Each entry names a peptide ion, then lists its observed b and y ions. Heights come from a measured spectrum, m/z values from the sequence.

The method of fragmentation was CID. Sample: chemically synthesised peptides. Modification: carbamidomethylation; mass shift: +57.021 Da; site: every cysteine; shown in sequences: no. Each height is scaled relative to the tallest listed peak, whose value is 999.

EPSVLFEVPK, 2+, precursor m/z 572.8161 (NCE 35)
227.103 [11] = b2 / 244.166 [326] = y2 / 310.176 [1] = y5^2 / 314.135 [1] = b3 / 343.234 [165] = y3
413.203 [10] = b4 / 416.252 [4] = y7^2 / 459.768 [129] = y8^2 / 472.277 [332] = y4 / 508.295 [647] = y9^2
526.287 [12] = b5 / 619.345 [919] = y5 / 673.356 [4] = b6 / 732.429 [999] = y6 / 802.398 [10] = b7
831.497 [30] = y7 / 901.467 [17] = b8 / 918.529 [50] = y8 / 998.519 [2] = b9 / 1015.582 [1] = y9

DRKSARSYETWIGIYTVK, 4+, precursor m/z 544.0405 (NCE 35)
163.092 [1] = b4^3 / 244.135 [10] = b4^2 / 246.181 [9] = y2 / 272.135 [7] = b2 / 312.192 [22] = y5^2
322.170 [2] = b8^3 / 340.703 [99] = y6^2 / 347.229 [19] = y3 / 365.184 [6] = b9^3 / 397.245 [165] = y7^2
398.867 [35] = b10^3 / 400.230 [10] = b3 / 401.220 [8] = b7^2 / 460.893 [583] = b11^3 / 487.262 [39] = b4
510.292 [161] = y4 / 517.595 [103] = b13^3 / 547.273 [2] = b9^2 / 555.290 [58] = b14^3 / 558.299 [12] = b5
597.797 [69] = b10^2 / 605.329 [16] = y10^2 / 609.644 [35] = b15^3 / 623.376 [90] = y5 / 643.327 [52] = b16^3
676.350 [68] = b17^3 / 680.398 [999] = y6 / 690.836 [688] = b11^2 / 714.401 [22] = b6 / 730.377 [28] = y12^2
747.378 [294] = b12^2 / 775.889 [121] = b13^2 / 793.482 [139] = y7 / 801.433 [3] = b7 / 808.428 [7] = y13^2
832.431 [23] = b14^2 / 887.462 [1] = y15^2 / 951.510 [2] = y16^2 / 964.487 [1] = b16^2 / 964.496 [1] = b8
979.561 [5] = y8 / 1080.609 [1] = y9 / 1209.651 [1] = y10

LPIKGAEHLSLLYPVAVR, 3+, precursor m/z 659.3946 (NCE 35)
211.144 [21] = b2 / 255.176 [1] = b5^2 / 271.176 [30] = y5^2 / 274.187 [4] = y2 / 324.228 [25] = b3
345.224 [16] = y3 / 352.708 [32] = y6^2 / 355.216 [3] = b7^2 / 423.745 [99] = b8^2 / 444.293 [34] = y4
452.323 [27] = b4 / 480.287 [313] = b9^2 / 509.345 [12] = b5 / 523.803 [270] = b10^2 / 541.346 [732] = y5
565.850 [12] = y10^2 / 580.345 [538] = b11^2 / 580.382 [538] = b6 / 634.380 [24] = y11^2 / 636.887 [999] = b12^2
698.901 [5] = y12^2 / 704.409 [700] = y6 / 709.424 [104] = b7 / 718.419 [818] = b13^2 / 734.420 [2] = y13^2
762.930 [92] = y14^2 / 766.945 [13] = b14^2 / 816.480 [20] = b15^2 / 817.493 [365] = y7 / 826.978 [55] = y15^2
846.483 [79] = b8 / 851.998 [9] = b16^2 / 883.520 [69] = y16^2 / 901.532 [22] = b17^2 / 930.577 [122] = y8
959.567 [11] = b9 / 1017.609 [220] = y9 / 1046.599 [6] = b10 / 1130.693 [30] = y10 / 1159.683 [6] = b11
1267.752 [1] = y11 / 1272.767 [7] = b12 / 1435.831 [4] = b13

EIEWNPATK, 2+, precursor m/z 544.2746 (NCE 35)
243.134 [67] = b2 / 248.160 [87] = y2 / 319.198 [17] = y3 / 358.690 [24] = y6^2 / 372.177 [53] = b3
416.250 [736] = y4 / 423.211 [227] = y7^2 / 479.753 [9] = y8^2 / 530.293 [999] = y5 / 558.256 [23] = b4
672.299 [20] = b5 / 716.373 [570] = y6 / 769.352 [1] = b6 / 840.389 [7] = b7 / 845.415 [274] = y7
941.436 [12] = b8 / 958.499 [2] = y8

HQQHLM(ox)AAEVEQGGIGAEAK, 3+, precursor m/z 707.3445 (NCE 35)
218.150 [84] = y2 / 238.129 [73] = y5^2 / 266.125 [20] = b2 / 323.182 [46] = y7^2 / 347.193 [100] = y3
394.183 [77] = b3 / 396.185 [212] = b6^2 / 418.230 [132] = y4 / 431.703 [270] = b7^2 / 467.222 [423] = b8^2
475.251 [478] = y5 / 480.243 [70] = y10^2 / 531.743 [709] = b9^2 / 581.277 [999] = b10^2 / 588.335 [202] = y6
594.299 [207] = y12^2 / 629.817 [197] = y13^2 / 644.326 [279] = b5 / 645.357 [800] = y7 / 645.798 [800] = b11^2
665.336 [90] = y14^2 / 702.378 [417] = y8 / 709.828 [8] = b12^2 / 738.338 [381] = b13^2 / 738.854 [381] = y15^2
766.849 [107] = b14^2 / 791.362 [161] = b6 / 795.396 [55] = y16^2 / 823.391 [547] = b15^2 / 830.437 [418] = y9
851.902 [221] = b16^2 / 862.399 [79] = b7 / 863.925 [109] = y17^2 / 887.420 [241] = b17^2 / 927.954 [49] = y18^2
933.436 [147] = b8 / 951.942 [428] = b18^2 / 959.479 [556] = y10 / 987.460 [286] = b19^2 / 1058.548 [272] = y11
1062.479 [83] = b9 / 1161.547 [109] = b10 / 1187.590 [141] = y12 / 1258.627 [39] = y13 / 1290.590 [58] = b11
1329.664 [34] = y14 / 1418.648 [13] = b12

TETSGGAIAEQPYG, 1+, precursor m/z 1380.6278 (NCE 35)
464.214 [40] = y4 / 604.257 [34] = b7 / 664.294 [55] = y6 / 717.341 [110] = b8 / 777.378 [47] = y7
788.378 [89] = b9 / 848.415 [9] = y8 / 905.436 [12] = y9 / 917.421 [238] = b10 / 962.458 [27] = y10
1045.480 [999] = b11 / 1049.490 [19] = y11 / 1142.532 [55] = b12 / 1150.537 [79] = y12 / 1305.596 [212] = b13

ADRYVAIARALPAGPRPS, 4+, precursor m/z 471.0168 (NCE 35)
172.090 [1] = b3^2 / 187.071 [6] = b2 / 203.103 [34] = y2 / 228.632 [108] = y4^2 / 253.622 [3] = b4^2
257.143 [103] = y5^2 / 303.156 [25] = b5^2 / 338.674 [30] = b6^2 / 341.188 [187] = y7^2 / 341.202 [187] = y10^3
343.172 [7] = b3 / 359.204 [24] = y3 / 363.205 [30] = b10^3 / 364.881 [4] = y11^3 / 395.216 [26] = b7^2
397.730 [9] = y8^2 / 400.900 [326] = b11^3 / 402.575 [32] = y12^3 / 426.254 [43] = y13^3 / 433.248 [374] = y9^2
433.251 [374] = b12^3 / 456.257 [288] = y4 / 456.930 [152] = b13^3 / 459.277 [57] = y14^3 / 475.937 [1] = b14^3
506.236 [8] = b4 / 508.288 [10] = b15^3 / 508.785 [10] = b9^2 / 511.299 [9] = y10^2 / 513.278 [229] = y5
513.632 [229] = y15^3 / 544.304 [163] = b10^2 / 546.817 [117] = y11^2 / 560.322 [45] = b16^3 / 565.665 [16] = y16^3
584.315 [230] = y6 / 592.672 [14] = b17^3 / 600.846 [999] = b11^2 / 603.359 [111] = y12^2 / 605.304 [56] = b5
638.878 [103] = y13^2 / 649.372 [21] = b12^2 / 676.341 [29] = b6 / 681.368 [38] = y7 / 684.891 [229] = b13^2
688.412 [1] = y14^2 / 713.402 [180] = b14^2 / 761.928 [1] = b15^2 / 789.425 [1] = b7 / 794.452 [2] = y8

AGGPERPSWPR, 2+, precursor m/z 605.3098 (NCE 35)
175.119 [41] = y1 / 186.087 [11] = b3 / 272.172 [187] = y2 / 283.140 [11] = b4 / 321.672 [12] = y5^2
333.172 [4] = b7^2 / 399.722 [728] = y6^2 / 412.183 [43] = b5 / 458.251 [91] = y3 / 464.243 [23] = y7^2
469.728 [42] = b9^2 / 512.770 [83] = y8^2 / 518.254 [37] = b10^2 / 541.281 [243] = y9^2 / 545.283 [91] = y4
568.284 [343] = b6 / 569.791 [148] = y10^2 / 642.336 [999] = y5 / 665.337 [24] = b7 / 752.369 [88] = b8
798.437 [46] = y6 / 927.480 [8] = y7 / 938.448 [574] = b9 / 1024.532 [8] = y8 / 1035.501 [152] = b10
1081.554 [11] = y9 / 1138.575 [1] = y10

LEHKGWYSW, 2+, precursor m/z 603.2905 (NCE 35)
205.097 [145] = y1 / 243.134 [67] = b2 / 283.158 [1] = b5^2 / 292.129 [241] = y2 / 376.198 [9] = b6^2
380.193 [95] = b3 / 455.193 [90] = y3 / 457.730 [55] = b7^2 / 482.227 [999] = y7^2 / 501.246 [383] = b8^2
508.288 [91] = b4 / 546.749 [110] = y8^2 / 565.309 [34] = b5 / 641.272 [16] = y4 / 698.293 [30] = y5
751.389 [194] = b6 / 826.388 [139] = y6 / 914.452 [290] = b7 / 963.447 [255] = y7 / 1001.484 [192] = b8
1092.490 [14] = y8

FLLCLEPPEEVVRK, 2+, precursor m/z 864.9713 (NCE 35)
261.160 [14] = b2 / 303.214 [8] = y2 / 374.244 [13] = b3 / 402.282 [8] = y3 / 428.748 [2] = y7^2
477.274 [20] = y8^2 / 501.351 [19] = y4 / 534.274 [40] = b4 / 541.796 [1] = y9^2 / 598.338 [6] = y10^2
630.393 [26] = y5 / 647.359 [33] = b5 / 678.353 [71] = y11^2 / 734.895 [117] = y12^2 / 759.436 [14] = y6
776.401 [140] = b6 / 791.437 [22] = y13^2 / 791.919 [22] = b13^2 / 856.489 [51] = y7 / 873.454 [1] = b7
953.541 [999] = y8 / 970.507 [2] = b8 / 1082.584 [187] = y9 / 1099.549 [10] = b9 / 1195.668 [94] = y10
1228.592 [11] = b10 / 1327.660 [9] = b11 / 1355.699 [42] = y11 / 1426.729 [8] = b12 / 1468.783 [15] = y12
1581.867 [1] = y13 / 1582.830 [5] = b13

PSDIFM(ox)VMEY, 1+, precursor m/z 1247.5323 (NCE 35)
413.203 [37] = b4 / 442.164 [9] = y3 / 541.233 [10] = y4 / 560.271 [96] = b5 / 688.268 [56] = y5
707.307 [190] = b6 / 806.375 [653] = b7 / 835.336 [62] = y6 / 937.416 [393] = b8 / 948.421 [10] = y7
1063.448 [5] = y8 / 1066.458 [999] = b9 / 1150.479 [3] = y9